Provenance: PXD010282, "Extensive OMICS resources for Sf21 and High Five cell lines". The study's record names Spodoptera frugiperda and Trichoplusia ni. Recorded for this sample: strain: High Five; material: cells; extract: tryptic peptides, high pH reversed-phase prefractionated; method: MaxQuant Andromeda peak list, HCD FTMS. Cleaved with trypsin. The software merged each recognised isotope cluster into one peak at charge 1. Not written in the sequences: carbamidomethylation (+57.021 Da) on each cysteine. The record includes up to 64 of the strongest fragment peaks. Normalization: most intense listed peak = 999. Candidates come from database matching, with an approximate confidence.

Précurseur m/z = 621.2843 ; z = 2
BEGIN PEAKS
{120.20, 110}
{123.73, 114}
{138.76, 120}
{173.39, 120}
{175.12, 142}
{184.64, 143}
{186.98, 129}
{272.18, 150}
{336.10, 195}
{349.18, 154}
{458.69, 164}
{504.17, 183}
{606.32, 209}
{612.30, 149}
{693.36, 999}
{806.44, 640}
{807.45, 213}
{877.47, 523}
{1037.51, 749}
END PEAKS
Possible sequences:
* GM[Oxidation]CALSGSLSSR (confident)
Modifications: oxidation on M2
Molecular formula: C47H84N16O19S2
Protein match: Sodium-independent sulfate anion transporter-like (LOC113491917, A0A7E5V9G2)
Precursor neutral mass: 1240.554 Da
Ion assignments:
175.12	y1
349.18	y3
606.32	y6
693.36	y7
806.44	y8
877.47	y9
1037.51	y10